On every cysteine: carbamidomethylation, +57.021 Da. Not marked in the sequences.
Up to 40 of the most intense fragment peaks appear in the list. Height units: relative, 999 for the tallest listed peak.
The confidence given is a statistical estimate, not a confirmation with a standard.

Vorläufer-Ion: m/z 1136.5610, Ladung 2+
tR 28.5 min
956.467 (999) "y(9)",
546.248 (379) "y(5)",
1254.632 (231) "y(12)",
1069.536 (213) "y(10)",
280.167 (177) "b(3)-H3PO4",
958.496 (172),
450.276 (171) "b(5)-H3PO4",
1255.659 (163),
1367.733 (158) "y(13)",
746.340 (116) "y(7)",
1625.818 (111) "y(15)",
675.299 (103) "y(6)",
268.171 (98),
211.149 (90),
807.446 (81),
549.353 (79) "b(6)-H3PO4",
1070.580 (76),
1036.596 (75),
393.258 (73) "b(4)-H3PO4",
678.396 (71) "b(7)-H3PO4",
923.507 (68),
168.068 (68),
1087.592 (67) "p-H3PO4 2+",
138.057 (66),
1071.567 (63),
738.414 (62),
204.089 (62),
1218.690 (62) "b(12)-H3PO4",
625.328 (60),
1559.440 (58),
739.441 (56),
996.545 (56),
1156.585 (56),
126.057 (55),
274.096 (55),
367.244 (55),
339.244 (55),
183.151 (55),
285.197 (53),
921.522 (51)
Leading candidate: S[+79.9663]LPLGVEELGQLPLAEGPCGR (confidence 90%)
PTMs: phosphorylation on S1
Formula: C95H159N26O34PS
Mass error: +4.6 ppm
From protein: Regulator of G-protein signaling 14 (Rgs14, P97492)
Observed mass: 2271.107 Da
Order not fixed by the main ion series: S1-V6, G10-Q11, P13-L14, G17-R21

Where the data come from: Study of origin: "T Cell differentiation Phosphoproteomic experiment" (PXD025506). The sample was sourced from Mus musculus. Sample details: strain: D10.G4.1 T cell line; material: CD4+ T cells; time: 10 min; medium: RPMI 1640 with 10% fetal bovine serum and IL-2; extract: Fe-NTA phosphopeptide enrichment of tryptic digest. Protein digestion was performed with trypsin. The experiment used Q Exactive HF as its mass spectrometer.